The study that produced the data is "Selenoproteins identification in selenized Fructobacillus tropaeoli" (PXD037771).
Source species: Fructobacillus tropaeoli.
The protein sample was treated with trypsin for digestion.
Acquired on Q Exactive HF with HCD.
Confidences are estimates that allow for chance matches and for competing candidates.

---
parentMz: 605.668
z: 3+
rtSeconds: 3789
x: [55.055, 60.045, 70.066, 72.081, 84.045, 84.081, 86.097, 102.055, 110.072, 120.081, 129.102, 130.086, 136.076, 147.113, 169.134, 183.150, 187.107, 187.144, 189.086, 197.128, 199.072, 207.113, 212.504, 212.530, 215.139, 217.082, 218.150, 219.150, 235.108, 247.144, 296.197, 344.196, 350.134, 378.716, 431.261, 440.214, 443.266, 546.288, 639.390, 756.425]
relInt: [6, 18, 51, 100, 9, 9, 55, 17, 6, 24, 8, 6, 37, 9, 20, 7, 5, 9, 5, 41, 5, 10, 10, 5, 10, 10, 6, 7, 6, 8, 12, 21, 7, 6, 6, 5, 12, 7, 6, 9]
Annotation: 147.113: y1+ +K, 218.150: y2+ +A, 431.261: y4+ +NV, 546.288: y5+ +D, 756.425: y7+ +PL, 378.716: y7++, 215.139: b2+ +LT, 129.102: y1-H2O+, 130.086: y1-NH3+, 197.128: b2-H2O+, 296.197: b3-H2O+, 639.390: b6-H2O+, 187.144: a2+, 187.107: internal-VS, 189.086: internal-SE-CO, 199.072: internal-SE-H2O, 217.082: internal-SE, 219.150: internal-VF-CO, 247.144: internal-VF, 344.196: internal-PVF, 440.214: internal-PLDN, 443.266: internal-VPVF, 60.045: immonium S, 70.066: immonium P, 72.081: immonium V, 84.045: immonium E-H2O, 84.081: immonium K-NH3, 86.097: immonium L/I, 102.055: immonium E, 120.081: immonium F
Sequence: LTVPVFVSESPLDNVAK (very likely)
Modifications: none | Monoisotopic mass: 1813.9826 Da | Matched intensity: 81% | Backbone bonds with an ion: 6 of 16 | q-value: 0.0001 | From protein: Cell shape-determining protein MreB (mreB, A0A3F3H0Y8)